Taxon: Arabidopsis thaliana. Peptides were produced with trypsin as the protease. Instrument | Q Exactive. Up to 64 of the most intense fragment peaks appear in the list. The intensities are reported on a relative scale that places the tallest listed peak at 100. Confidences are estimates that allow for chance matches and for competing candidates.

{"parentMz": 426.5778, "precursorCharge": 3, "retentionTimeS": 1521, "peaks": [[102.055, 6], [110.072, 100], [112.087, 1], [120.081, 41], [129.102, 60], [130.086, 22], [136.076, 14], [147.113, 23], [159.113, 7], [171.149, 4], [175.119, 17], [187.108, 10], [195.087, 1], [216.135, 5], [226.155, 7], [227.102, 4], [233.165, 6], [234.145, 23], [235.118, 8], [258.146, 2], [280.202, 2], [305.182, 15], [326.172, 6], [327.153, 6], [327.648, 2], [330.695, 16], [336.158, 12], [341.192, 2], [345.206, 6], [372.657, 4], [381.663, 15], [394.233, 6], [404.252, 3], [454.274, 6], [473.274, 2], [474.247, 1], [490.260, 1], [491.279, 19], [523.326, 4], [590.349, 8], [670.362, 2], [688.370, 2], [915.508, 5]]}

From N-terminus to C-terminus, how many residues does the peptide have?
Number of residues: 12.

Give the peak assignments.
147.113 = y1; 234.145 = y2; 305.182 = y3; 404.252 = y4; 491.279 = y5; 590.349 = y6; 915.508 = y9; 235.118 = b2; 688.370 = b6; 394.233 = b7 2+; 129.102 = y1-H2O; 130.086 = y1-NH3; 216.135 = y2-H2O; 473.274 = y5-H2O; 474.247 = y5-NH3; 345.206 = b3-H2O; 670.362 = b6-H2O; 159.113 = VS-CO internal; 187.108 = VS internal; 226.155 = PK internal; 227.102 = PE internal; 258.146 = SVA internal; 326.172 = PEV internal; 102.055 = imm(E); 110.072 = imm(H)

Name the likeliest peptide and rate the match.
HPKPEVVSVASK
How sure: confident, 99%
Other possibilities: n/a